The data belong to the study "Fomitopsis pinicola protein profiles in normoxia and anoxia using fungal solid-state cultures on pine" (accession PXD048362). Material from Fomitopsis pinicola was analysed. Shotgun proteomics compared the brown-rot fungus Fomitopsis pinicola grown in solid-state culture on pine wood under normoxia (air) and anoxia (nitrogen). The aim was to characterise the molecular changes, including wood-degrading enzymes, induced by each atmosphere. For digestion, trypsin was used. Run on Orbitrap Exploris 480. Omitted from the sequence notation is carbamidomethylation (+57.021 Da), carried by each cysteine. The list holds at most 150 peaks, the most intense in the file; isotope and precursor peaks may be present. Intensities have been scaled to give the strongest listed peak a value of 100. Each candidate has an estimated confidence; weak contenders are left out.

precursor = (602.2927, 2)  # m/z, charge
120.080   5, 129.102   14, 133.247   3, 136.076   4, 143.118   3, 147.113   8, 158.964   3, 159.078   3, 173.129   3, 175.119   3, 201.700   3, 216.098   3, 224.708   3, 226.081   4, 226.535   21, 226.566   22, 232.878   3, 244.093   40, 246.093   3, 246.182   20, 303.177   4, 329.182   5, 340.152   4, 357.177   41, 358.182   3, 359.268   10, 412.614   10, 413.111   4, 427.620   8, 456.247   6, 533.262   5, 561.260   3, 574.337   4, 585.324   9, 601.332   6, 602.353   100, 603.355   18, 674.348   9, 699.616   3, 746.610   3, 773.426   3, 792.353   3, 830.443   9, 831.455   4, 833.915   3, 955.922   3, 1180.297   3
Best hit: MNQGVLEEQR
Estimated confidence: 90%
Mods: none
Elemental formula: C48H82N16O18S
Explained intensity: 8%
Backbone bonds with an ion: 7 of 9
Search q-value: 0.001
Measured neutral mass: 1202.571 Da
Fragment annotation: 175.119 y1 +R, 303.177 y2 +Q, 561.260 y4 +EE, 674.348 y5 +L, 773.426 y6 +V, 830.443 y7 +G, 246.093 b2 +MN